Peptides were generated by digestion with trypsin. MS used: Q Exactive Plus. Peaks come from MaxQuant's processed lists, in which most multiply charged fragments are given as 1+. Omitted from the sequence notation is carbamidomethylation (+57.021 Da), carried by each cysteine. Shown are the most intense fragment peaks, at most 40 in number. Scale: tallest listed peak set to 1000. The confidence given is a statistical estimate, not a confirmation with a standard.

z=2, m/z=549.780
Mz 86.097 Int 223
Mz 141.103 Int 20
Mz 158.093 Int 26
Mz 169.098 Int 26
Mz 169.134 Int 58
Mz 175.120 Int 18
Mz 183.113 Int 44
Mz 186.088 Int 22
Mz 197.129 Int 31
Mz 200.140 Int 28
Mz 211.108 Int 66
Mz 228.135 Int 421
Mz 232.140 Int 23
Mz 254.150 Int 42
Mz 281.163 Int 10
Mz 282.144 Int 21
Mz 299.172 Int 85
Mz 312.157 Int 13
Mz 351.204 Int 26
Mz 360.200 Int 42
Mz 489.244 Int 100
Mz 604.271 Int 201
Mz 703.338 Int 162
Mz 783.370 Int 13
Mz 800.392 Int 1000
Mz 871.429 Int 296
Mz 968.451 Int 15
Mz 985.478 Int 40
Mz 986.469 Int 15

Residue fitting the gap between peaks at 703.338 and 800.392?
The gap amounts to 97.054; the matching residue is proline (P) at residue mass 97.053.

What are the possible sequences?
LNAPVDEQGR [0.99]

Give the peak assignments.
175.120	y1
232.140	y2
360.200	y3
489.244	y4
604.271	y5
703.338	y6
800.392	y7
871.429	y8
985.478	y9
228.135	b2
299.172	b3
158.093	y1-NH3
783.370	y7-NH3
968.451	y9-NH3
211.108	b2-NH3
281.163	b3-H2O
282.144	b3-NH3
200.140	a2
141.103	internal AP-CO
169.098	internal AP
169.134	internal PV-CO
186.088	internal NA
197.129	internal PV
312.157	internal PVD
86.097	immonium L/I

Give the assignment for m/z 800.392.
For m/z 800.392, the assignment is y7: the last 7 residues (PVDEQGR), charge 1+.